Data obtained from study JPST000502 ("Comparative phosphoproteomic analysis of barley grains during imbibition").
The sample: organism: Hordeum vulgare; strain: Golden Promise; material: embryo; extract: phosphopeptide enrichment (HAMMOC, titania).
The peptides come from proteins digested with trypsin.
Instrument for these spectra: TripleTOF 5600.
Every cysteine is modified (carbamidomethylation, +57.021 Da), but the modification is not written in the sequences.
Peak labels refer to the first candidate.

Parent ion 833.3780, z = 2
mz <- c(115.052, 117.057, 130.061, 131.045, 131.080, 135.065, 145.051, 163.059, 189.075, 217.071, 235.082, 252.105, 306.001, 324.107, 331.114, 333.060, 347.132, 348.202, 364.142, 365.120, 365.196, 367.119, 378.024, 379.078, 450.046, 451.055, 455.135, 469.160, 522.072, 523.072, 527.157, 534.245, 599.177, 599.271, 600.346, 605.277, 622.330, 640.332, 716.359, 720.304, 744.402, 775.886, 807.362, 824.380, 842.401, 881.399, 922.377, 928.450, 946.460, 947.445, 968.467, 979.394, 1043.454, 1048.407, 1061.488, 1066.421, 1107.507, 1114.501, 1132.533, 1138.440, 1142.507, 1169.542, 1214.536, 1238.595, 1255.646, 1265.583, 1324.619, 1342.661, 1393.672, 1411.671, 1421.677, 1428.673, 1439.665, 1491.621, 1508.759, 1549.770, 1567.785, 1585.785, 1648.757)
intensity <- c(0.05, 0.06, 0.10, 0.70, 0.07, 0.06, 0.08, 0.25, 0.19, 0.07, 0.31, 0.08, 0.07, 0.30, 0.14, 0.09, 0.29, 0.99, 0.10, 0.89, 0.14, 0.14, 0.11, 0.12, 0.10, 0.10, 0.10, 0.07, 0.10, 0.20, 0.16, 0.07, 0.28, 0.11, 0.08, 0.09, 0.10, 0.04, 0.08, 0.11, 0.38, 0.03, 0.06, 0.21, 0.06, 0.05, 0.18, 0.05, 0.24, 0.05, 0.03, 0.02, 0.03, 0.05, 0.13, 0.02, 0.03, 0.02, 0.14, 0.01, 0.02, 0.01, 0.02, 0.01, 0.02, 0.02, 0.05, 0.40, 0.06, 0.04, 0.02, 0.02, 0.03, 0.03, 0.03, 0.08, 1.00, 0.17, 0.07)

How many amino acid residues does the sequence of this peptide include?
A total of 15 residues.

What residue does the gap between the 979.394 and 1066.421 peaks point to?
Gap 87.027: serine (S), residue mass 87.032.

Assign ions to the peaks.
ion	m/z
y5+	600.346
y7+	744.402
y9+	946.460
y10+	1061.488
y11+	1132.533
y13+	1342.661
b2+	324.107
b4+	534.245
b5+	605.277
b6+	720.304
b8+	922.377
b9+	979.394
b10+	1066.421
y8-NH3+	842.401
y9-H2O+	928.450
y11-H2O+	1114.501
y14-H3PO4+	1411.671
b6-H3PO4+	622.330
b10-H2O+	1048.407
b14-H3PO4+	1393.672
p-H2O++	824.380
PLADSD internal	599.271

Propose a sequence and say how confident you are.
RS(+79.97)PLADSDGSPSLQR [90%]

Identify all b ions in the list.
b2, b4, b5, b6, b8, b9 and b10.

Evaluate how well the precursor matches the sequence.
Referenced to the computed m/z of 833.3832, the error is -6.3 ppm.